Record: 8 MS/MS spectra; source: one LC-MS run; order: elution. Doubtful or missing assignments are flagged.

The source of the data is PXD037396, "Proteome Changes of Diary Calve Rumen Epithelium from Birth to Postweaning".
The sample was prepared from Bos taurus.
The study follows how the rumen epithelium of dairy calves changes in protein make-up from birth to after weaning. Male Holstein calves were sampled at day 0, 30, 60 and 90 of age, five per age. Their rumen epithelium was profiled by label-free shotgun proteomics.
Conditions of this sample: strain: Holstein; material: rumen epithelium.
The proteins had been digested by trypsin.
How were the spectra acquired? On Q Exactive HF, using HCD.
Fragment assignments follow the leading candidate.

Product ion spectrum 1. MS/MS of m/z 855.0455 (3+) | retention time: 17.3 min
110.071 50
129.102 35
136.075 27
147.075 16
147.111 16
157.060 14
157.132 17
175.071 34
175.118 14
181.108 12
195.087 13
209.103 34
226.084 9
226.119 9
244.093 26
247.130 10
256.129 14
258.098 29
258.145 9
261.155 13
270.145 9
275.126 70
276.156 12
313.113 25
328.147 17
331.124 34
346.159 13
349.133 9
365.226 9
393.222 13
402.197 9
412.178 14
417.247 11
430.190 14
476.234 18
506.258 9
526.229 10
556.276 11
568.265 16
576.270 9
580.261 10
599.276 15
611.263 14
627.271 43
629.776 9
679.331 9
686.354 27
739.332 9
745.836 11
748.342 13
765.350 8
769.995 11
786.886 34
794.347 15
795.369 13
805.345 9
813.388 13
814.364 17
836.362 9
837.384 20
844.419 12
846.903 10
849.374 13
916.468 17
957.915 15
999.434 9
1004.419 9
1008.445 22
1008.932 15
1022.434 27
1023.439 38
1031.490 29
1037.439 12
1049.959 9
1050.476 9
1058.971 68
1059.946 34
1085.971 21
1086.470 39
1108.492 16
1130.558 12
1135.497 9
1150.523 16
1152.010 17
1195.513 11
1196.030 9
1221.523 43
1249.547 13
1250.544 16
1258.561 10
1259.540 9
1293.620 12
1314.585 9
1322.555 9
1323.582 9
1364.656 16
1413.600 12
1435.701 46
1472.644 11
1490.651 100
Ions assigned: 147.111 y1 | 261.155 y2 | 506.258 y5 | 836.362 y8 | 1022.434 y10 | 1150.523 y11 | 393.222 b4 | 556.276 b5 | 813.388 b7 | 1086.470 b10 | 1249.547 b11 | 129.102 y1-H2O | 402.197 y4-NH3 | 1004.419 y10-H2O | 795.369 b7-H2O | 157.132 a2 | 365.226 a4 | 110.071 immonium H | 136.075 immonium Y | 1023.439 y10 isotope | 1250.544 b11 isotope
Assignment: AIAHYEQSADYYKGEESNSSANK isolated at M+1, 0.45

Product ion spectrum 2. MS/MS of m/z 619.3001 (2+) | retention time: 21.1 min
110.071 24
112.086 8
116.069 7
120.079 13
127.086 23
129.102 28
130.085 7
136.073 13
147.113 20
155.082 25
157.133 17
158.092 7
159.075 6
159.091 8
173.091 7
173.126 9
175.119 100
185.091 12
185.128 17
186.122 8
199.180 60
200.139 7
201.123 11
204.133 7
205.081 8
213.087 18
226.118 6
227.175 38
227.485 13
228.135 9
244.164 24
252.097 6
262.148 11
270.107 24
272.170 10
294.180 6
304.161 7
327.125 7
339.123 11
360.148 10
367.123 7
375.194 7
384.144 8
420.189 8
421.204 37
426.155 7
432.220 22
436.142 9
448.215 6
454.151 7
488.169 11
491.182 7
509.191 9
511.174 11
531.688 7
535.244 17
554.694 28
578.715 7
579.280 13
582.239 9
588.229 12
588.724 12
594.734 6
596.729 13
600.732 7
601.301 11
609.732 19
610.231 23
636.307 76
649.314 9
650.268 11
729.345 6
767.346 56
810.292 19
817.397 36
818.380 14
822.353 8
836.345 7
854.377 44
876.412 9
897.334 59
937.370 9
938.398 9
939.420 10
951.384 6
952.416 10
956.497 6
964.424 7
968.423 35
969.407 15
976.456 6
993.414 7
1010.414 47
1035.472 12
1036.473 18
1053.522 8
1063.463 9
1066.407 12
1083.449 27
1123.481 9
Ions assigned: 175.119 y1 | 448.215 y4 | 535.244 y5 | 650.268 y6 | 810.292 y7 | 897.334 y8 | 1010.414 y9 | 227.175 b2 | 158.092 y1-NH3 | 360.148 y3-NH3 | 199.180 a2 | 112.086 immonium R-NH3
Assignment: ILLSC[+57.0215]DSASDR isolated at M+1, 0.99

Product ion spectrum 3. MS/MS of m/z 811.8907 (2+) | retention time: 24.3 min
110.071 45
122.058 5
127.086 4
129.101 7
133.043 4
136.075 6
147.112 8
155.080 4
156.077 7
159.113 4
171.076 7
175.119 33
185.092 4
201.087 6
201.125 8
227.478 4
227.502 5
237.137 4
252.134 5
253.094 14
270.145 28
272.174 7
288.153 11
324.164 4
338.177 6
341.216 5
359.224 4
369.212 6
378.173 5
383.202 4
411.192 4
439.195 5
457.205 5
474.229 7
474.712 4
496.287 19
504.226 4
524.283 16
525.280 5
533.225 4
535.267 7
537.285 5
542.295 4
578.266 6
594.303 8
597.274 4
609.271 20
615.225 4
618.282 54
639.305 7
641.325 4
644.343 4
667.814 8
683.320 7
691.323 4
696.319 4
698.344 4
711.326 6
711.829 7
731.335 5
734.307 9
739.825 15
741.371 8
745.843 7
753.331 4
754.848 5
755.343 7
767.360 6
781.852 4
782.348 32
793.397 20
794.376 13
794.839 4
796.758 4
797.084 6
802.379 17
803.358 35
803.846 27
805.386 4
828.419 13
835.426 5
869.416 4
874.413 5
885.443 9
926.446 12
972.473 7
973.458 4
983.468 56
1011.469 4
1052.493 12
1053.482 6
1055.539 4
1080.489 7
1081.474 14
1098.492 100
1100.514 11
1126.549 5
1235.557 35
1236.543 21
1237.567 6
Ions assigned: 175.119 y1 | 338.177 y2 | 537.285 y5 | 594.303 y6 | 741.371 y7 | 869.416 y9 | 926.446 y10 | 983.468 y11 | 1098.492 y12 | 1235.557 y13 | 618.282 y13²⁺ | 667.814 y14²⁺ | 711.326 y15²⁺ | 754.848 y16²⁺ | 201.125 b2 | 288.153 b3 | 524.283 b5 | 639.305 b6 | 696.319 b7 | 378.173 y3-NH3 | 1081.474 y12-NH3 | 745.843 y16-H2O²⁺ | 270.145 b3-H2O | 369.212 b4-H2O | 1011.469 b11-NH3 | 496.287 a5 | 802.379 precursor-H2O²⁺ | 253.094 int HN[+0.9840] | 324.164 int SVH | 439.195 int SVHN[+0.9840] | 110.071 immonium H | 136.075 immonium Y | 711.829 y15²⁺ isotope | 755.343 y16²⁺ isotope
Assignment: LSSVHN[+0.9840]GGGAFGAAGYR isolated at M+1, 0.90

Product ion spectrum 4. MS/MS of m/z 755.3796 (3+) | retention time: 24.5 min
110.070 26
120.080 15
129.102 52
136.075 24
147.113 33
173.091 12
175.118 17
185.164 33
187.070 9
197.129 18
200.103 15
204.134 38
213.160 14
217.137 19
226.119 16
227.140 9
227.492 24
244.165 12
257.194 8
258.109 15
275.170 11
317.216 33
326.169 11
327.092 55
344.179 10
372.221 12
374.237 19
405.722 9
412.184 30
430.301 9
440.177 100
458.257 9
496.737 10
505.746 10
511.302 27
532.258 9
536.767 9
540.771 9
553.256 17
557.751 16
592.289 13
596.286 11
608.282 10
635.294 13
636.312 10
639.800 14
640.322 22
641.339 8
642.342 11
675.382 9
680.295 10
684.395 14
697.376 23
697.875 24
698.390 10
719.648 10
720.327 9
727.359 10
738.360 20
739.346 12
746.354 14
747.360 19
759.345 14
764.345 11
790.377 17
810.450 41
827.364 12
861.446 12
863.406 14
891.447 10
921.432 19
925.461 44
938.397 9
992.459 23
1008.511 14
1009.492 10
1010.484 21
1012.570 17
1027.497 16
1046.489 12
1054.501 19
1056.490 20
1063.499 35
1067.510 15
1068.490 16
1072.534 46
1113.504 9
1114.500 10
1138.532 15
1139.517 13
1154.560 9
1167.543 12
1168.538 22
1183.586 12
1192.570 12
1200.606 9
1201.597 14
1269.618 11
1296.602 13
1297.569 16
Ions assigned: 147.113 y1 | 374.237 y3 | 511.302 y4 | 810.450 y7 | 405.722 y7²⁺ | 925.461 y8 | 1072.534 y9 | 536.767 y9²⁺ | 1200.606 y10 | 636.312 y11²⁺ | 257.194 b2 | 129.102 b2²⁺ | 921.432 b8 | 992.459 b9 | 496.737 b9²⁺ | 1063.499 b10 | 532.258 b10²⁺ | 596.286 b11²⁺ | 1183.586 y10-NH3 | 592.289 y10-NH3²⁺ | 727.359 y13-H2O²⁺ | 1046.489 b10-NH3 | 258.109 int GEA | 110.070 immonium H | 120.080 immonium F | 136.075 immonium Y
Assignment: KKEEGYGEAAQFDGLEHQVK isolated at M+1, 0.90

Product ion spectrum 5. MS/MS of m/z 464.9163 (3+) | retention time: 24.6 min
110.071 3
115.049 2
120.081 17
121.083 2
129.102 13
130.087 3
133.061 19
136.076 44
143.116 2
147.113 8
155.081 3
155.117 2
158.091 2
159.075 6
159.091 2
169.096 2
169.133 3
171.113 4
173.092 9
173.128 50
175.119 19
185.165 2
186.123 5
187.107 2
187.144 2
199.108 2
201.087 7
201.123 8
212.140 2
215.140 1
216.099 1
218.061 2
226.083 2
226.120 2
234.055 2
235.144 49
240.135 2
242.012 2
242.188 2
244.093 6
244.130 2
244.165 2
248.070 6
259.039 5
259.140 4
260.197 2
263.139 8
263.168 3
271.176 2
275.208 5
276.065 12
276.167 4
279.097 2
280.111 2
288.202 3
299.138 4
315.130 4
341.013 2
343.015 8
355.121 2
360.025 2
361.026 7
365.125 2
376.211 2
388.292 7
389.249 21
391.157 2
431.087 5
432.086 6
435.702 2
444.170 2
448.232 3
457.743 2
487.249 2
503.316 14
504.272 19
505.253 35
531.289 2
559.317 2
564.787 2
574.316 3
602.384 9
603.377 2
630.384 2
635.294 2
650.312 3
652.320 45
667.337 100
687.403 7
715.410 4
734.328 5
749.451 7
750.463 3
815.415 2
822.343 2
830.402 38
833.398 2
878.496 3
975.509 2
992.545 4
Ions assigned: 147.113 y1 | 275.208 y2 | 388.292 y3 | 503.316 y4 | 602.384 y5 | 749.451 y6 | 878.496 y7 | 992.545 y8 | 201.123 b2 | 129.102 y1-H2O | 130.087 y1-NH3 | 975.509 y8-NH3 | 173.128 a2 | 244.165 a3 | 120.081 immonium F | 121.083 immonium F isotope
Assignment: TVAENEFVN[+0.9840]LKK, 0.99

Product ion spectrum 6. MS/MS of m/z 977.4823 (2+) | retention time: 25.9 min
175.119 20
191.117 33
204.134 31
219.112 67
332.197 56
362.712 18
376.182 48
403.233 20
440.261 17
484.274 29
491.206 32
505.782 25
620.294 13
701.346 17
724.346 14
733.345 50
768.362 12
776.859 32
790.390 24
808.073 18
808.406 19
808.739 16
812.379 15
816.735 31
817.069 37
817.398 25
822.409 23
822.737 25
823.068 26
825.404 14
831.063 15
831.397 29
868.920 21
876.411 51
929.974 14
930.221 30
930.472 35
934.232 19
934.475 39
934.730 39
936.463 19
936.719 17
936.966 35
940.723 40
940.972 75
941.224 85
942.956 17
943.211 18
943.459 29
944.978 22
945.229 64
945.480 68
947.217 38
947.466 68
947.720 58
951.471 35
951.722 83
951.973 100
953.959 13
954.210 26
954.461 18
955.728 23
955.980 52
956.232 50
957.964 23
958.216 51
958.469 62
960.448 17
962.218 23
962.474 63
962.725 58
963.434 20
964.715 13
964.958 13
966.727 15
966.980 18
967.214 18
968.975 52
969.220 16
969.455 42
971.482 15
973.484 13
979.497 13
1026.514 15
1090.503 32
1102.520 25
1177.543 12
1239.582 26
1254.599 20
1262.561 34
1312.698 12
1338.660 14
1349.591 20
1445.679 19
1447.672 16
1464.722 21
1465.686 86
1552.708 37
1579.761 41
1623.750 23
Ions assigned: 204.134 y2 | 219.112 b2 | 332.197 b3 | 403.233 b4 | 1254.599 b11 | 1464.722 b13 | 1579.761 b14 | 790.390 b14²⁺ | 1447.672 y13-NH3 | 724.346 y13-NH3²⁺ | 191.117 a2 | 968.975 precursor-NH3²⁺
Assignment: AFLASPEHMNRPIN[+0.9840]GNGK, 0.35

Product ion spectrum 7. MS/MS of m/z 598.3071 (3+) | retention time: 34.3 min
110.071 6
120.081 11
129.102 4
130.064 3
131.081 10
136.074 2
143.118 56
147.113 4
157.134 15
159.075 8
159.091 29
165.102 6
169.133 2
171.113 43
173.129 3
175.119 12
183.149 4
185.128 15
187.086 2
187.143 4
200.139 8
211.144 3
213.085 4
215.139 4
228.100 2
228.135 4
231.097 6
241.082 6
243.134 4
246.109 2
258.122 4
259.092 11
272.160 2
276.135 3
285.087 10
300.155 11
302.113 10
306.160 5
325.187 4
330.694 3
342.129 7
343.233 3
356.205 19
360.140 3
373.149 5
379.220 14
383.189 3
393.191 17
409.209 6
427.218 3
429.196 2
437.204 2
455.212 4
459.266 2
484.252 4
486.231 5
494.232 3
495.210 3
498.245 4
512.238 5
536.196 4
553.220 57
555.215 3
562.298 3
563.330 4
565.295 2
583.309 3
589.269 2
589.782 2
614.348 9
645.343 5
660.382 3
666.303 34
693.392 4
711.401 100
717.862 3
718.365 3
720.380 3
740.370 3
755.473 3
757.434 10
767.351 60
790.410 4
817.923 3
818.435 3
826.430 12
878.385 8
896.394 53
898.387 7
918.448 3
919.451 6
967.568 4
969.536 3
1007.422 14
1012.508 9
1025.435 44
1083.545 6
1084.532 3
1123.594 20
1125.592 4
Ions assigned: 175.119 y1 | 459.266 y4 | 645.343 y5 | 969.536 y9 | 1123.594 y11 | 562.298 y11²⁺ | 717.862 y14²⁺ | 817.923 y16²⁺ | 159.075 b2 | 246.109 b3 | 228.100 b3-H2O | 131.081 a2 | 110.071 immonium H | 159.091 immonium W | 718.365 y14²⁺ isotope
Assignment: SASLSSHPGAGPVWNLGR, 0.45

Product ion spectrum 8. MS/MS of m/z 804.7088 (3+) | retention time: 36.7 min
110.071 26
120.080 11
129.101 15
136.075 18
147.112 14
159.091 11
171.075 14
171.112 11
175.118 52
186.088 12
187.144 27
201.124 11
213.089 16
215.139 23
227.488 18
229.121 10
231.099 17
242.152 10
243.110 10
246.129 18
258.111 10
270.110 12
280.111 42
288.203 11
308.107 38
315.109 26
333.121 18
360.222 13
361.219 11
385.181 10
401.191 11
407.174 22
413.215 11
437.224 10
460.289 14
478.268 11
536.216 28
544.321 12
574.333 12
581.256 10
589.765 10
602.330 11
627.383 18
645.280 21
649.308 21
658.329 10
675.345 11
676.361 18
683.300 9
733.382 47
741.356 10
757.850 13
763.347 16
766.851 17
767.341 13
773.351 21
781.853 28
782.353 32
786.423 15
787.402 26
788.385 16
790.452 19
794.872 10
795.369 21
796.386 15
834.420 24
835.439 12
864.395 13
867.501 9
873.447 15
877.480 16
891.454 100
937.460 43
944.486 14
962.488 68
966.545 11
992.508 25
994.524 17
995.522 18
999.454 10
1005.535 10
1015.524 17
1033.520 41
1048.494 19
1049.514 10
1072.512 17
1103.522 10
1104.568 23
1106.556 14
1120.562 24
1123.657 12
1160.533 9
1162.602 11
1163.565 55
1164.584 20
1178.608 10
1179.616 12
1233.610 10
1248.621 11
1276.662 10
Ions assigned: 175.118 y1 | 361.219 y3 | 460.289 y4 | 676.361 y6 | 733.382 y7 | 834.420 y8 | 891.454 y9 | 962.488 y10 | 1033.520 y11 | 1104.568 y12 | 1233.610 y13 | 308.107 b2 | 407.174 b3 | 536.216 b4 | 649.308 b5 | 763.347 b6 | 873.447 y9-H2O | 437.224 y9-H2O²⁺ | 944.486 y10-H2O | 1015.524 y11-H2O | 280.111 a2 | 120.080 immonium F
Assignment: C[+57.0215]FVEINEQGTEAAAGTGSEVSVR isolated at M+1, 0.98